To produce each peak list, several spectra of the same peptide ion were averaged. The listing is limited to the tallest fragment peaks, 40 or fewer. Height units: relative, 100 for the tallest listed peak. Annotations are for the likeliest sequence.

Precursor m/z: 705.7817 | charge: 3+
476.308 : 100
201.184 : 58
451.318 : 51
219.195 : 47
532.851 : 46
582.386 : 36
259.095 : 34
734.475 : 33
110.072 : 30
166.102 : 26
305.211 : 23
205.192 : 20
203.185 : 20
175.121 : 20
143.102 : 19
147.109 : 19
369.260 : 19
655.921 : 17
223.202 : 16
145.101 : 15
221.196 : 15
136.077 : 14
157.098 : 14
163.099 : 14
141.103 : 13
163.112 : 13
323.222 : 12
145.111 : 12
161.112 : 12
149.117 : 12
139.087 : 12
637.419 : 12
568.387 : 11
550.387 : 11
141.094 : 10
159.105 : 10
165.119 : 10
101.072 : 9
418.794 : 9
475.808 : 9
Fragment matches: y1 (451.318), y2 (550.387), y3 (637.419), y4 (734.475), b1^2 (369.260), b2^2 (418.794), b3^2 (476.308), b4^2 (532.851), b5^2 (582.386), b6^2 (655.921), cleaved tag (305.211)
Best hit: [+304.2054]-K[+304.2054]VDLVFAPSVK[+304.2054], probability 99%
Elemental formula: C78[13C]21H167N22[15N]3O24 | Organism: Escherichia coli

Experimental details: The biological material was derived from Escherichia coli. How were the ions fragmented? By HCD.